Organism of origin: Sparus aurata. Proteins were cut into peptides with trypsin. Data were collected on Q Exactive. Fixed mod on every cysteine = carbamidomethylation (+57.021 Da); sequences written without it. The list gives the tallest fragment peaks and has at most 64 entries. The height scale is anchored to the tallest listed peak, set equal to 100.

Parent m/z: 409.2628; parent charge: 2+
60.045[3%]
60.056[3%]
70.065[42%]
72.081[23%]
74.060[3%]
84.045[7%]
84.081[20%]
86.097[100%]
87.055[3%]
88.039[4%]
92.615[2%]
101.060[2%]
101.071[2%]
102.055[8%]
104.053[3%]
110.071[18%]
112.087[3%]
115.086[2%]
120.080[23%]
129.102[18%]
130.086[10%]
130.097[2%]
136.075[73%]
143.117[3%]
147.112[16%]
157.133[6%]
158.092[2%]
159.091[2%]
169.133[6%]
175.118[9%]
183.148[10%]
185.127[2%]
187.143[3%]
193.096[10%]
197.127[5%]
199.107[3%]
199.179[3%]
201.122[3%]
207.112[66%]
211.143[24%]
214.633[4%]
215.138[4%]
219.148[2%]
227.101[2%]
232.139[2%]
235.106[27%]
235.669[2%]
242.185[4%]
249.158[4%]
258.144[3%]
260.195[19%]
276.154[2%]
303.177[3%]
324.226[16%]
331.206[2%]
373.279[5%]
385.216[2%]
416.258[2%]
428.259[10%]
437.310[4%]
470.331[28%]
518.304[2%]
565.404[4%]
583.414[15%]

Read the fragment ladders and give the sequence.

From precursor m/z 409.2628 and charge 2+, the neutral mass comes to 816.511 Da.

The y series is read from the C-terminus and starts from water plus a proton (19.018):
y1 147.112: +128.094 = K
y2 260.195: +113.083 = L/I
y3 373.279: +113.084 = L/I
y4 470.331: +97.052 = P
y5 583.414: +113.083 = L/I
Taking the last y ion from MH+ leaves 234.10 = possibly A + Y, or F + S, or H + P

These steps get as far as [gap 234.10]LPLLK, leaving the gaps open. Leu and Ile weigh the same, so both are written L.

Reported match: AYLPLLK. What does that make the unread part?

AY weighs 234.100, for the gap of 234.10.
Calculated mass 816.511 Da; observed 816.511 Da.

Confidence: near certain, 98%
Peak labels: 147.112 is y1, 260.195 is y2, 373.279 is y3, 470.331 is y4, 235.669 is y4++, 583.414 is y5, 235.106 is b2, 129.102 is y1-H2O, 130.086 is y1-NH3, 242.185 is y2-H2O, 207.112 is a2, 183.148 is int LP-CO, 211.143 is int LP, 324.226 is int LPL, 437.310 is int LPLL, 70.065 is imm(P), 84.081 is imm(K-NH3), 86.097 is imm(L/I), 136.075 is imm(Y)